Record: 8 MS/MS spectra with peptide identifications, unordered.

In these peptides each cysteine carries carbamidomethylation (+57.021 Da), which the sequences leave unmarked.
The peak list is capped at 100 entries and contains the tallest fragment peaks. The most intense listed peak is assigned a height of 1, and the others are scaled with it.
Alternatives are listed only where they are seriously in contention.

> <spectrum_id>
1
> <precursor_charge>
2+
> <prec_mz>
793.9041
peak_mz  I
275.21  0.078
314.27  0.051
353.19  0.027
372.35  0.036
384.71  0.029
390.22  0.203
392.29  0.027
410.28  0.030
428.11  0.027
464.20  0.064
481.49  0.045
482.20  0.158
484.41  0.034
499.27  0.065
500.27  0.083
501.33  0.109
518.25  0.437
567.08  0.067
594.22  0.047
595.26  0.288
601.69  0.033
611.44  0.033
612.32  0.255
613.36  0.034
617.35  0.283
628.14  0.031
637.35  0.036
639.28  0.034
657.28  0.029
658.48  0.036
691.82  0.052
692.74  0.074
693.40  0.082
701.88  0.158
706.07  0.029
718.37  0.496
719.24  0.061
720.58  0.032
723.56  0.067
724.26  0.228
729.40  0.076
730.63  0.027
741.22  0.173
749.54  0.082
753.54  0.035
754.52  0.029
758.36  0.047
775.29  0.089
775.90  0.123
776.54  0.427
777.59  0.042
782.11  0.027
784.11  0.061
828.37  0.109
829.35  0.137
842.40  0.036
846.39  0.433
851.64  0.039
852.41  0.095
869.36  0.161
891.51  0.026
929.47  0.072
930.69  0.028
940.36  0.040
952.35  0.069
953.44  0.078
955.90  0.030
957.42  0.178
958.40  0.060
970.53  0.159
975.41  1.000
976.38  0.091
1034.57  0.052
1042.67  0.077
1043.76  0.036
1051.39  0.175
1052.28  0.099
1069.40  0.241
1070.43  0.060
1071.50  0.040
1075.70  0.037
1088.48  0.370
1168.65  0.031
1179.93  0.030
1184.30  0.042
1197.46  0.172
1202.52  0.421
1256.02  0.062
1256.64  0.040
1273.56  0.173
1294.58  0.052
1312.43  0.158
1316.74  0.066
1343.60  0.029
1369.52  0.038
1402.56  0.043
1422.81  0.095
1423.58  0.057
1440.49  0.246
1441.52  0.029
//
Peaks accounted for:
y3 275.21
y4 390.22
y5 518.25
y6 617.35
y7 718.37
y8 846.39
y9 975.41
y10 1088.48
y11 1202.52
y12 1273.56
y13 1402.56
y13++ 701.88
b3 314.27
b5 499.27
b6 612.32
b7 741.22
b8 869.36
b9 970.53
b10 1069.40
b11 1197.46
b12 1312.43
b13 1369.52
b14 1440.49
y5-H2O 500.27
y8-H2O 828.37
y8-NH3 829.35
y9-H2O 957.42
y12-NH3 1256.64
y14-H2O++ 749.54
b5-NH3 482.20
b6-H2O 594.22
b6-NH3 595.26
b7-NH3 724.26
b8-NH3 852.41
b9-H2O 952.35
b9-NH3 953.44
b10-H2O 1051.39
b12-H2O 1294.58
b14-H2O 1422.81
b6 isotope 613.36
y7 isotope 719.24
y9 isotope 976.38
b10-H2O isotope 1052.28
b14 isotope 1441.52
Interpretation: ALEANLEQTVQDGAK
ID confidence: 0.99
Alternative assignments: none
Cleavages seen: 13 of 14 | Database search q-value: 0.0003 | Observed mass: 1585.794 Da | Residues the ladder does not order: A1-L2

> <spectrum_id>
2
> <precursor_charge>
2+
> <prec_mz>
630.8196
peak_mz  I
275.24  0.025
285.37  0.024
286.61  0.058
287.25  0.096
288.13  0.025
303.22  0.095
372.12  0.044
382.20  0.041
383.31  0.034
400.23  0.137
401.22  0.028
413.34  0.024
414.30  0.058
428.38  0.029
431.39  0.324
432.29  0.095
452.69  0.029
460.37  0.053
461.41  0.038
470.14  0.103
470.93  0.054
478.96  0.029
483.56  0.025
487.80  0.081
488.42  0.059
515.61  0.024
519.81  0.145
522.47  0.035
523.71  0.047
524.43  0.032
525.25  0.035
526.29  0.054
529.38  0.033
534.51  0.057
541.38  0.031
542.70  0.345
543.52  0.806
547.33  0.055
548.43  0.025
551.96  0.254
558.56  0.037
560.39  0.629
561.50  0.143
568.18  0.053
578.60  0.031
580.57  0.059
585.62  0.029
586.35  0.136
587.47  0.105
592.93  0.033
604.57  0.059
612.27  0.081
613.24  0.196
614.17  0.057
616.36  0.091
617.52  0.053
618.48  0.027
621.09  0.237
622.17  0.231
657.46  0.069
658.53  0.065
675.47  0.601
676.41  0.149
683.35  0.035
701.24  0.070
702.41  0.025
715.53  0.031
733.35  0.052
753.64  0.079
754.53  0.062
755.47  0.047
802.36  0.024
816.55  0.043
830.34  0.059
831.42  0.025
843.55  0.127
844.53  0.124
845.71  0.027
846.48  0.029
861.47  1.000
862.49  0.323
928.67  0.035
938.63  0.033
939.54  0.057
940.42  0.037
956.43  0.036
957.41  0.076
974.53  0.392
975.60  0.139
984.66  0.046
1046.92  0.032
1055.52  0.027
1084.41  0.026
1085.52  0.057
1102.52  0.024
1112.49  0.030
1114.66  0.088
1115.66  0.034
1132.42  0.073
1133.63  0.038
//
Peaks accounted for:
y2 303.22
y4 560.39
y5 675.47
y6 861.47
y7 974.53
y7++ 487.80
y8 1102.52
y8++ 551.96
b3 287.25
b4 400.23
b5 586.35
b7 830.34
b9 1114.66
y3-H2O 413.34
y3-NH3 414.30
y5-H2O 657.46
b4-H2O 382.20
b6-H2O 683.35
y3 or y6++ 431.39
b4 isotope 401.22
y4 isotope 561.50
y5 isotope 676.41
b7 isotope 831.42
y6 isotope 862.49
y7 isotope 975.60
b9 isotope 1115.66
Interpretation: SAQLWDEQRK
ID confidence: 0.99
Alternative assignments: none
Cleavages seen: 8 of 9 | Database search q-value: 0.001 | Observed mass: 1259.625 Da | Residues the ladder does not order: S1-A2

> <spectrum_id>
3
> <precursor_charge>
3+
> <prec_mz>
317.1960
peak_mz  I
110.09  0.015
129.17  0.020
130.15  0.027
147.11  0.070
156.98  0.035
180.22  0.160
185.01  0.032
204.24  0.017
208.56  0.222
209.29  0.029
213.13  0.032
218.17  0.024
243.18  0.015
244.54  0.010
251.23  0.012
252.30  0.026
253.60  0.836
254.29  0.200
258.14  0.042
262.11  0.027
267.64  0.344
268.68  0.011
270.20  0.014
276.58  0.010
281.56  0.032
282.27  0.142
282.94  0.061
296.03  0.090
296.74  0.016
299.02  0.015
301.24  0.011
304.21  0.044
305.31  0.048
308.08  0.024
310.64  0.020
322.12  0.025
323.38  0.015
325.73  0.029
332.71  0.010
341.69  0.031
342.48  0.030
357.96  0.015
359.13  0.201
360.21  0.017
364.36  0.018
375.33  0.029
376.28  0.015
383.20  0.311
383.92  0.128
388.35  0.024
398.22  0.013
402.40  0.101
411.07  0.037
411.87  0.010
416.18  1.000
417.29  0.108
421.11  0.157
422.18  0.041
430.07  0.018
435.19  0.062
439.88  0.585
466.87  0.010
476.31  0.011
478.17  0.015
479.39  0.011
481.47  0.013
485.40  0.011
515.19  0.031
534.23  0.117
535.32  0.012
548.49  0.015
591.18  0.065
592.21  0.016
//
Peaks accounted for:
y1 147.11
y2 262.11
y3 359.13
y3++ 180.22
y4 416.18
y4++ 208.56
y5 515.19
y5++ 258.14
y7++ 383.20
y8++ 439.88
b2 185.01
b3 322.12
b4 435.19
b4++ 218.17
b5 534.23
b5++ 267.64
b6++ 296.03
b8++ 402.40
b3-H2O 304.21
a2 156.98
y3 isotope 360.21
y4 isotope 417.29
b5 isotope 535.32
Interpretation: ALHIVGPDK
ID confidence: 0.99
Alternative assignments: none
Cleavages seen: 8 of 8 | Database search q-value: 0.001 | Observed mass: 948.566 Da | Residues the ladder does not order: none

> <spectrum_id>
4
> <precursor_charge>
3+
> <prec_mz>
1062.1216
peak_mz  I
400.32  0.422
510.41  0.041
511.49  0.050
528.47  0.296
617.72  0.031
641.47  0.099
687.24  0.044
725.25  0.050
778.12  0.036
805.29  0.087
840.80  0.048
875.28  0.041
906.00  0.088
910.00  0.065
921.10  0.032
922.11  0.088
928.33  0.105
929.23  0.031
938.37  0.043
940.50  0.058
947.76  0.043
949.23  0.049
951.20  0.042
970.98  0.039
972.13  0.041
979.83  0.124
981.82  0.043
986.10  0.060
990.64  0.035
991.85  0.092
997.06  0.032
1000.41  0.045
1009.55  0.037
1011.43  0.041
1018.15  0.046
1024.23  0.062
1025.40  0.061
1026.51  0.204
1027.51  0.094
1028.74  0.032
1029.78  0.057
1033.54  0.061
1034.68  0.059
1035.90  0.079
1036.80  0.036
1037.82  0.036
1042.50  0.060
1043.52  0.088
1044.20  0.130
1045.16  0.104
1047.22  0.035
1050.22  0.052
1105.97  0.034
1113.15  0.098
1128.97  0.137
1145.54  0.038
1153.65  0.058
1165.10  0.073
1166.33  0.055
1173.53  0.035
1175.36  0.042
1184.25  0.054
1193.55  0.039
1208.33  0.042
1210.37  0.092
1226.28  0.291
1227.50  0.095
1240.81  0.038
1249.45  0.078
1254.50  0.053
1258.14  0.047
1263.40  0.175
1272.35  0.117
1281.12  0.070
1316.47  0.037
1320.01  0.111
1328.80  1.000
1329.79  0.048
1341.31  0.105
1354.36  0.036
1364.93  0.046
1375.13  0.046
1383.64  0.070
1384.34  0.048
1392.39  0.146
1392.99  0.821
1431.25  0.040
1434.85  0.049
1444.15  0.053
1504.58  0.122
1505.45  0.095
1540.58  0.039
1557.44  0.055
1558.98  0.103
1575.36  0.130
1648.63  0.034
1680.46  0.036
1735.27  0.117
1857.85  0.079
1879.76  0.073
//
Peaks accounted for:
y6 641.47
y11 1145.54
y13 1392.39
y15++ 805.29
y16 1680.46
y16++ 840.80
y17++ 922.11
y18++ 979.83
y21++ 1128.97
y23++ 1249.45
b7 687.24
b9 928.33
b10 1042.50
b12 1226.28
b13 1341.31
b14 1504.58
b15 1575.36
b18 1879.76
b18++ 940.50
b24++ 1272.35
b25++ 1328.80
b26++ 1392.99
b10-H2O 1024.23
b24-H2O++ 1263.40
b25-H2O++ 1320.01
y4 or y8++ 400.32
b21++ or b11 1113.15
b9 isotope 929.23
Interpretation: SEVGDAQLQNALDYACGSCADCSAIQPGAR
ID confidence: 0.99
Alternative assignments: none
Cleavages seen: 13 of 29 | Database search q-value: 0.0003 | Observed mass: 3183.343 Da | Residues the ladder does not order: S1-Q7, L8-Q9, A11-L12, C16-G17, A20-A24, P27-R30

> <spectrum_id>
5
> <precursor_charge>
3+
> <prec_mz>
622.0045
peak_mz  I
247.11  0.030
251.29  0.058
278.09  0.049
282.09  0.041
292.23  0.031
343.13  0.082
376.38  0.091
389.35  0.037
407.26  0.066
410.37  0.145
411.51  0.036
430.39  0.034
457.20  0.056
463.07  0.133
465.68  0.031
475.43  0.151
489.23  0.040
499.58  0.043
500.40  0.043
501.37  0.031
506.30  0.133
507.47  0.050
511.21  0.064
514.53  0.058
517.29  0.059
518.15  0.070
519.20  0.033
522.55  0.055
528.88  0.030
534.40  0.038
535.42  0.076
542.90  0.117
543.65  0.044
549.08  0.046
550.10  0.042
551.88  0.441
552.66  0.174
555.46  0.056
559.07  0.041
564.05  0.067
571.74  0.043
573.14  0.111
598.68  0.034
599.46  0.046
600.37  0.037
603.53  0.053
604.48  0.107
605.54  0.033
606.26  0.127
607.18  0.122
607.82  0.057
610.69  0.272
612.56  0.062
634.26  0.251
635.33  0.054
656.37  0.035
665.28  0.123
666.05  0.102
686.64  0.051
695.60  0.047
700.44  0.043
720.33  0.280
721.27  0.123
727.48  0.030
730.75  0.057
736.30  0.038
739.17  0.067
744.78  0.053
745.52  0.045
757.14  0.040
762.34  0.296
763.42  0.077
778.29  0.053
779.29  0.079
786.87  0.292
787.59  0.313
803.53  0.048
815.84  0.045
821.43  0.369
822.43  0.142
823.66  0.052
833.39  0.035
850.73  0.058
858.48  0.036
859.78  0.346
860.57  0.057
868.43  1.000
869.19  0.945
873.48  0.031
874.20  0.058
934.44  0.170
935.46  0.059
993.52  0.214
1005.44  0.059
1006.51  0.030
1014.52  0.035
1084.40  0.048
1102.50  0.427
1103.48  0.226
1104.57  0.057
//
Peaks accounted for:
y6 606.26
y7 720.33
y8 821.43
y9 934.44
y10 1005.44
y11 1102.50
y11++ 551.88
y13++ 665.28
y15++ 786.87
y16++ 868.43
b5 634.26
b6 762.34
b8++ 465.68
b16++ 859.78
y11-H2O++ 542.90
b4-NH3 518.15
b5 isotope 635.33
y7 isotope 721.27
b6 isotope 763.42
y8 isotope 822.43
y9 isotope 935.46
y10 isotope 1006.51
y11 isotope 1103.48
Interpretation: KYNEVKPALTNMVSAAK
ID confidence: 0.99
Alternative assignments: none
Cleavages seen: 11 of 16 | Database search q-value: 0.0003 | Observed mass: 1862.992 Da | Residues the ladder does not order: N3-E4, M12-A16

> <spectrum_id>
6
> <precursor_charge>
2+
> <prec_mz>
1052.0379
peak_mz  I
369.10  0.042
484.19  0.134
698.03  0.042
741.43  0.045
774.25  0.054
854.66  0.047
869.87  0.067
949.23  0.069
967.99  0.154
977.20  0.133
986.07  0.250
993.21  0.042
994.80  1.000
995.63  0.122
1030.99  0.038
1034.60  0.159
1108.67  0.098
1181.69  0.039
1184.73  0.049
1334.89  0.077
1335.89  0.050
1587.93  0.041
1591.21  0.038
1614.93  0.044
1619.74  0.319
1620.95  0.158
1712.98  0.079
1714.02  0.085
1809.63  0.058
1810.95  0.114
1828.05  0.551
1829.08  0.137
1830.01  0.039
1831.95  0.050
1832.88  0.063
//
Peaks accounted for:
y9 1108.67
y11 1334.89
y14 1619.74
y16 1831.95
y17++ 994.80
b3 369.10
b4 484.19
b15 1712.98
b16 1828.05
b16-NH3 1810.95
a7 741.43
y11 isotope 1335.89
b15 isotope 1714.02
b16 isotope 1829.08
y16 isotope 1832.88
Interpretation: DRPDLTAPESLQLYLDTR
ID confidence: 0.99
Alternative assignments: none
Cleavages seen: 8 of 17 | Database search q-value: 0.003 | Observed mass: 2102.061 Da | Residues the ladder does not order: L5-A7, P8-E9, S10-L15, T17-R18

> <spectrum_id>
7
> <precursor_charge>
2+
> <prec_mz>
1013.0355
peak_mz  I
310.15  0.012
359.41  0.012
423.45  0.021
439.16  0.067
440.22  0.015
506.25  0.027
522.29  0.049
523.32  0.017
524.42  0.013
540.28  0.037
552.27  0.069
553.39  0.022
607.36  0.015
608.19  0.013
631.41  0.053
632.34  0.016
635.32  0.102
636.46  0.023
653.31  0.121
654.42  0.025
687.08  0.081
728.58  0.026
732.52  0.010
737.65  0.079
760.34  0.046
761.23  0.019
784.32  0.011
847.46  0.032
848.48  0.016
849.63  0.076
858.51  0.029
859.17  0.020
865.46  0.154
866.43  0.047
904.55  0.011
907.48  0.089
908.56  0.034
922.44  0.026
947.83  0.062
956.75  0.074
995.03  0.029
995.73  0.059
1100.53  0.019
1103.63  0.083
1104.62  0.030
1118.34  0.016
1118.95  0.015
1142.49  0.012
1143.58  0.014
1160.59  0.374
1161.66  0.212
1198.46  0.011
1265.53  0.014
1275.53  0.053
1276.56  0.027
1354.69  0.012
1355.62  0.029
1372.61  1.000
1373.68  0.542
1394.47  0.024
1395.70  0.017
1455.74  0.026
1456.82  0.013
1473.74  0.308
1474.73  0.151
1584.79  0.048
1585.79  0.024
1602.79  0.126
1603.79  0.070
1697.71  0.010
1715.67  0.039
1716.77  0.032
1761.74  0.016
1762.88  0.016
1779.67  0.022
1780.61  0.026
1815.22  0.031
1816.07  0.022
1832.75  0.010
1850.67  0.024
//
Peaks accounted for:
y6 631.41
y7 760.34
y8 907.48
y10 1103.63
y11 1160.59
y12 1275.53
y13 1372.61
y13++ 687.08
y14 1473.74
y15 1602.79
y16++ 858.51
b4 423.45
b6 653.31
b8 865.46
b9 922.44
y13-H2O 1354.69
y13-NH3 1355.62
y14-H2O 1455.74
y15-H2O 1584.79
b6-H2O 635.32
b8-H2O 847.46
y6 isotope 632.34
b6-H2O isotope 636.46
b6 isotope 654.42
y7 isotope 761.23
b8-H2O isotope 848.48
b8 isotope 866.43
y8 isotope 908.56
y10 isotope 1104.62
y11 isotope 1161.66
y12 isotope 1276.56
y13 isotope 1373.68
y14-H2O isotope 1456.82
y14 isotope 1474.73
y15 isotope 1603.79
Interpretation: IPVLETPDGPVFESNAIAR
ID confidence: 0.85
Alternative assignments: VPILETPDGPVFESNAIAR (0.10)
More than one peptide fits the precursor and some of the fragments.
Cleavages seen: 10 of 18 | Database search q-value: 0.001 | Observed mass: 2024.056 Da | Residues the ladder does not order: I1-V3, P10-V11, S14-R19

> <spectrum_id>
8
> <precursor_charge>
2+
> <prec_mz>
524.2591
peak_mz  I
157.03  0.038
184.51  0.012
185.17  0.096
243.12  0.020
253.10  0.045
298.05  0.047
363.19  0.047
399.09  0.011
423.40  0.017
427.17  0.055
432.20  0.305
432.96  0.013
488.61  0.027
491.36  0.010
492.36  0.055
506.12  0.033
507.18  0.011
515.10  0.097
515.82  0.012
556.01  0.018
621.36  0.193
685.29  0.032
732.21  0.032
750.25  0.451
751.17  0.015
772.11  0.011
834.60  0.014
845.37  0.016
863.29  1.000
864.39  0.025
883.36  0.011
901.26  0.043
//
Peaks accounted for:
y3 363.19
y4 492.36
y5 621.36
y6 750.25
y7 863.29
y7++ 432.20
y8++ 488.61
b2 185.17
b3 298.05
b4 427.17
b6 685.29
b8 901.26
y6-H2O 732.21
a2 157.03
precursor-H2O++ 515.10
y6 isotope 751.17
y7 isotope 864.39
Interpretation: ALLEEESEK
ID confidence: 0.99
Alternative assignments: none
Cleavages seen: 7 of 8 | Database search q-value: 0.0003 | Observed mass: 1046.504 Da | Residues the ladder does not order: S7-E8

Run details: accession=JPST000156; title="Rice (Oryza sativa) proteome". Sample source (organism): Oryza sativa. Protein digestion was performed with trypsin. Instrument: LTQ Orbitrap. Fragment m/z values are accurate only to about 0.5.